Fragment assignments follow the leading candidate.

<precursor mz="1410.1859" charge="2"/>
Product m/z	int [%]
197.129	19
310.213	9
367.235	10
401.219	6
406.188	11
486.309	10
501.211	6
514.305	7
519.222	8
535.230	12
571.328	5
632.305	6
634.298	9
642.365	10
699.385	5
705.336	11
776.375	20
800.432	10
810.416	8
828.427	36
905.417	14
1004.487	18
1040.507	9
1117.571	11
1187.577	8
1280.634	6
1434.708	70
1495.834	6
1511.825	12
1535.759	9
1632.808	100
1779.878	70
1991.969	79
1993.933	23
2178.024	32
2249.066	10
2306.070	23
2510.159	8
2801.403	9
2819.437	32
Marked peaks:
| m/z | ion |
|---|---|
| 406.188 | y3 |
| 535.230 | y4 |
| 634.298 | y5 |
| 705.336 | y6 |
| 776.375 | y7 |
| 905.417 | y8 |
| 1004.487 | y9 |
| 1117.571 | y10 |
| 1280.634 | y11 |
| 1434.708 | y13 |
| 1535.759 | y14 |
| 1632.808 | y15 |
| 1779.878 | y16 |
| 1991.969 | y18 |
| 2178.024 | y20 |
| 2249.066 | y21 |
| 2306.070 | y22 |
| 2510.159 | y24 |
| 197.129 | b2 |
| 310.213 | b3 |
| 367.235 | b4 |
| 514.305 | b5 |
| 571.328 | b6 |
| 642.365 | b7 |
| 699.385 | b8 |
| 828.427 | b9 |
| 1040.507 | b11 |
| 1187.577 | b12 |
| 810.416 | b9-H2O |
| 486.309 | a5 |
| 800.432 | a9 |
Hits:
#1 PVIGFGAGEPDFPTPGYIVEAAVEAC(+57.02)R (99%)
Elemental formula: C128H191N31O39S
Monoisotopic mass: 2818.3636 Da
Precursor mass error: -2.3 ppm
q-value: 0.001
Protein: Aminotransferase (SRIMR7_22210, A0ABY3Z8T3)
Taxon: Streptomyces rimosus
Order not shown by the fragments: P1-V2, P10-D11, P15-G16, A25-R27

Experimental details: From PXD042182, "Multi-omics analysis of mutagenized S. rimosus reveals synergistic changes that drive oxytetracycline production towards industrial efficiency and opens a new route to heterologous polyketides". Sample from Streptomyces rimosus subsp. rimosus. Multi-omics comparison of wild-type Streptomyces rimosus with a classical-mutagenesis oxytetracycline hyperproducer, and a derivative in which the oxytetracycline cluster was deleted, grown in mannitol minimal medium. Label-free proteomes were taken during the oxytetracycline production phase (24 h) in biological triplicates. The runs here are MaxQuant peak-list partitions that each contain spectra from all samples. Experimental condition: material: cells. The enzyme used for digestion was trypsin. Instrument used: Q Exactive HF. These are deconvoluted peaks, so an ion of higher charge, the precursor included, can appear at its 1+ m/z.